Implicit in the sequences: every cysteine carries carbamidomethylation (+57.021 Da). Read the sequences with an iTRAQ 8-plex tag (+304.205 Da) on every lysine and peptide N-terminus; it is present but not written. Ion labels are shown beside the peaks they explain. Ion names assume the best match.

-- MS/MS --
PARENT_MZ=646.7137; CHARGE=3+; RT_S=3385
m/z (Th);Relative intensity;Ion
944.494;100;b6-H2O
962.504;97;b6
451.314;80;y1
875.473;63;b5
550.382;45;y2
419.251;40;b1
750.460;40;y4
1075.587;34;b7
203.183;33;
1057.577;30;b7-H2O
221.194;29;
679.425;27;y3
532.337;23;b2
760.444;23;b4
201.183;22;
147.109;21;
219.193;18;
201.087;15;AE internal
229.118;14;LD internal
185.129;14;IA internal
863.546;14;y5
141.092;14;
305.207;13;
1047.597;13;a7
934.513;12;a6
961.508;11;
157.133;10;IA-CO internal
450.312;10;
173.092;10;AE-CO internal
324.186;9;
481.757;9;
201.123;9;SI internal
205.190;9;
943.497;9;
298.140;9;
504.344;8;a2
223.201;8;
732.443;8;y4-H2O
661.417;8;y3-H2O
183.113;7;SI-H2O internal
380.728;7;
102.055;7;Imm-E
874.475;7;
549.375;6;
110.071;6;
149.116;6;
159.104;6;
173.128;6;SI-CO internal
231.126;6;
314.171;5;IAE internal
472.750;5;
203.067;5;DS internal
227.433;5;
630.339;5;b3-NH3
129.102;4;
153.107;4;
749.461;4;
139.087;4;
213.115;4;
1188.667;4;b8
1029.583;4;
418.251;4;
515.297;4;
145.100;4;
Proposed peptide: NLDLDSIIAEVK
P(correct): 99%
Alternative assignments: n/a
Modifications: only the fixed ones | Formula: C72[13C]14H148N20[15N]2O27 | Theoretical neutral mass: 1937.1295 Da | Share of listed intensity explained: 71% | Observed mass: 1937.119 Da

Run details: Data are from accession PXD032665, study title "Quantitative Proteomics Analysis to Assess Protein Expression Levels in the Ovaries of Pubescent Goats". Material from Capra hircus was analysed. Experimental condition: strain: Anhui white goat; material: ovary; itraq mix: prepubertal and pubertal ovaries. Digested with trypsin. Instrument = Q Exactive HF.